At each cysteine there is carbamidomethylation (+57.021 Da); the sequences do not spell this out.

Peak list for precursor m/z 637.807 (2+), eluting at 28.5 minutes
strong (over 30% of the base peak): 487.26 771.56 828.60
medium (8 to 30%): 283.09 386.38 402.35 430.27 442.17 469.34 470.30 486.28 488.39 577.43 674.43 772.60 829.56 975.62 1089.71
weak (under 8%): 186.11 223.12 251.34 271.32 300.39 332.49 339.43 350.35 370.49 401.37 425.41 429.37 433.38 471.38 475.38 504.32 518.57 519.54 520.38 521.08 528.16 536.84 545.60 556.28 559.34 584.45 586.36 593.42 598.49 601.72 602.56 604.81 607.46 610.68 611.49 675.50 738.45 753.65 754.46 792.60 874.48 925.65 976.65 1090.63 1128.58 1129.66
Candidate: QGNFGPPGSTGQK
Estimated confidence: 99%
Close rivals: none
PTMs: none
Molecular formula: C54H83N17O19
Matched intensity: 67%
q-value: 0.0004
Ion assignments:
m/z 771.56: y8
m/z 828.60: y9
m/z 487.26: b5-NH3
m/z 430.27: b4-NH3
m/z 674.43: y7
m/z 283.09: b3-NH3
m/z 772.60: y8 iso1
m/z 829.56: y9 iso1
m/z 975.62: y10
m/z 577.43: y6
m/z 386.38: y8++
m/z 486.28: b5-H2O
m/z 1089.71: y11
m/z 976.65: y10 iso1
m/z 1128.58: b12
m/z 520.38: y5
m/z 504.32: b5
m/z 433.38: y4
m/z 675.50: y7 iso1
m/z 584.45: b6-NH3
m/z 300.39: b3
m/z 429.37: b4-H2O
m/z 559.34: y6-H2O
m/z 1090.63: y11 iso1
m/z 738.45: b8-NH3
m/z 186.11: b2

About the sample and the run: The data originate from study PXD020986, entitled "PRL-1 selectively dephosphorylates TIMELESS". Sample from Drosophila melanogaster. Sample details: strain: S2; material: cells, immunoprecipitated gel band. Digest: trypsin. Tandem mass spectra were obtained on LTQ Orbitrap Elite by means of CID fragmentation. The fragment scans are low resolution (about ±0.5 m/z).